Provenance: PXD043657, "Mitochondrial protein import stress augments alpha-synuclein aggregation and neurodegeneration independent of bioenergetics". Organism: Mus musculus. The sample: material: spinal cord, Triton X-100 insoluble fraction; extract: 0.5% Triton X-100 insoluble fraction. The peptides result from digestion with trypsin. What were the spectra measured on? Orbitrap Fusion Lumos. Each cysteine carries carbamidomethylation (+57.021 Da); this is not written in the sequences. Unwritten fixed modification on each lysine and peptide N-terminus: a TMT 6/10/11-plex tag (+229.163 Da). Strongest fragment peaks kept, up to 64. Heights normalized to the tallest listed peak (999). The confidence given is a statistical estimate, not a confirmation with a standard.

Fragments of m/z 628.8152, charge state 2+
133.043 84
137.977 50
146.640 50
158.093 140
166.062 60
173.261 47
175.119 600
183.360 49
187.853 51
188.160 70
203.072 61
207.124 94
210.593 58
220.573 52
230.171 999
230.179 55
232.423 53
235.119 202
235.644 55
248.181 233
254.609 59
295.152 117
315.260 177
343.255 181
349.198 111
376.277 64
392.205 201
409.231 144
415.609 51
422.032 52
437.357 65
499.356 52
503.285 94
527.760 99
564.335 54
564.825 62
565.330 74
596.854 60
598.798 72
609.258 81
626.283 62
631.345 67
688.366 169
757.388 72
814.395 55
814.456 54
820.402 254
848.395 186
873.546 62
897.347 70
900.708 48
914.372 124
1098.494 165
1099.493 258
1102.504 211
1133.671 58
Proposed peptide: ICQGCPHR, secure, 99%
Mods: only the fixed ones | Elemental formula: C48[13C]4H86N17[15N]O14S2 | Theoretical neutral mass: 1255.6117 Da | Error: +3.3 ppm | Neutral mass: 1255.616 Da | Residues whose order the peaks leave open: P6-H7
Peak identities: 175.12 (y1 +R), 409.23 (y3 +PH), 626.28 (y5 +GC), 914.37 (y7 +CQ), 343.26 (b1 +I), 503.29 (b2 +C), 631.35 (b3 +Q), 688.37 (b4 +G), 848.40 (b5 +C), 158.09 (y1-NH3), 295.15 (y2-NH3), 392.21 (y3-NH3), 609.26 (y5-NH3), 897.35 (y7-NH3), 315.26 (a1), 820.40 (a5), 133.04 (imm. C(cam)), 230.17 (intact tag)